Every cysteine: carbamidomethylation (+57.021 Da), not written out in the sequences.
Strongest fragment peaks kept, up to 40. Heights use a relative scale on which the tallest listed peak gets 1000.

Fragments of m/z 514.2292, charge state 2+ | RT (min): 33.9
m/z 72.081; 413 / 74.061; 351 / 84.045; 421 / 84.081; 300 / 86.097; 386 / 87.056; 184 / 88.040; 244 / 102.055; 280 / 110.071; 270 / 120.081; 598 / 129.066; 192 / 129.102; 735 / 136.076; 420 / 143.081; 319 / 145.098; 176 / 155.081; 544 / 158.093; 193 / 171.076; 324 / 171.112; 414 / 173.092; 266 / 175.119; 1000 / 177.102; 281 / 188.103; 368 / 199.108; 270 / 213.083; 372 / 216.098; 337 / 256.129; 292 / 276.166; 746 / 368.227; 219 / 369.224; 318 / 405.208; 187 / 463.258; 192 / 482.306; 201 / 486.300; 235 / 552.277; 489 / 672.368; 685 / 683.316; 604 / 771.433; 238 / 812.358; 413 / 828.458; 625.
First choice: NTEMFETR
Posterior probability: 99%
Modifications: none | Chemical formula: C42H66N12O16S | Calculated monoisotopic mass: 1026.4440 Da | Error: -0.2 ppm | Bonds covered: 6 of 7 | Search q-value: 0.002 | Protein match: Uncharacterized protein (DPMN_012013, A0A9D4N1L6) | Location: 160-167 | Species: Dreissena polymorpha | Order not shown by the fragments: N1-T2
Identified fragments: 74.061 imm T | 84.045 imm E-H2O | 87.056 a1 | 102.055 imm E | 120.081 imm F | 158.093 y1-NH3 | 175.119 y1 | 188.103 a2 | 216.098 b2 | 276.166 y2 | 405.208 y3 | 552.277 y4 | 683.316 y5 | 812.358 y6
Further peaks fit a co-eluting peptide: TPGVGETPIR (2+, m/z 513.78): 199.108 b2 | 256.129 b3 | 486.300 y4 | 672.368 y6 | 771.433 y7 | 828.458 y8

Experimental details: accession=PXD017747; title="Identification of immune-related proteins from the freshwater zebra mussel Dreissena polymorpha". Origin (species): Dreissena polymorpha. Protease for the digest: trypsin. Note that the instrument was Q Exactive HF.